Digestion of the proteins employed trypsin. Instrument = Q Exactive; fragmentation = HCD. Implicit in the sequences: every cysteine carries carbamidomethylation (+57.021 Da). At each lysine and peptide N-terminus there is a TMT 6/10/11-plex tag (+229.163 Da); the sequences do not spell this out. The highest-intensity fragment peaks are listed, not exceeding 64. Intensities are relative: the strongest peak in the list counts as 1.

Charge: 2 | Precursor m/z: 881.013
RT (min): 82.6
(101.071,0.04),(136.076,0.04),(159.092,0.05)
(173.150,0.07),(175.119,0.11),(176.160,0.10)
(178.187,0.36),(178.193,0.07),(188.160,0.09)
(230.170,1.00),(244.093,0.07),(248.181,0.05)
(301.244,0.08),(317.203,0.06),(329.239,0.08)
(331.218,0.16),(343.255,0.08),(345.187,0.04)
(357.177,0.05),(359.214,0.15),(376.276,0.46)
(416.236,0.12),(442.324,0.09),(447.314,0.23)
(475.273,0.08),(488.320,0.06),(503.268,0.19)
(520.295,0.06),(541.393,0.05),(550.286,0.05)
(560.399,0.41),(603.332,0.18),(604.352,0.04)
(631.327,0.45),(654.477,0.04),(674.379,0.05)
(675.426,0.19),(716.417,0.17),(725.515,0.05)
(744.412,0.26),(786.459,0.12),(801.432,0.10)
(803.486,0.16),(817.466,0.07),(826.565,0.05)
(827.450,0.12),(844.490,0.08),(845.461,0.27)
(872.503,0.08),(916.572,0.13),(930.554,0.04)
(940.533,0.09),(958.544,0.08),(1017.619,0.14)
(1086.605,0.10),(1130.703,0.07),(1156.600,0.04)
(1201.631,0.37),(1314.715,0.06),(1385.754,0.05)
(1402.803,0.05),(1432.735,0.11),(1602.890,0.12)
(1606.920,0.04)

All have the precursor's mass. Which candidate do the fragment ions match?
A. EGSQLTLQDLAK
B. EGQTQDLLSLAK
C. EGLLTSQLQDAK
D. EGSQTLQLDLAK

EGSQLTLQDLAK, candidate A.

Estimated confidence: 99%
Peak identities: 101.071 = imm Q | 230.170 = intact tag | 244.093 = internal QD | 331.218 = a1 | 357.177 = internal LQD | 359.214 = b1 | 376.276 = y1 | 416.236 = b2 | 447.314 = y2 | 475.273 = a3 | 503.268 = b3 | 560.399 = y3 | 603.332 = a4 | 631.327 = b4 | 675.426 = y4 | 716.417 = a5 | 744.412 = b5 | 786.459 = y5-NH3 | 803.486 = y5 | 817.466 = a6 | 827.450 = b6-H2O | 845.461 = b6 | 872.503 = precursor-NH3 2+ | 916.572 = y6 | 930.554 = a7 | 940.533 = b7-H2O | 958.544 = b7 | 1017.619 = y7 | 1086.605 = b8 | 1130.703 = y8 | 1201.631 = b9 | 1314.715 = b10 | 1385.754 = b11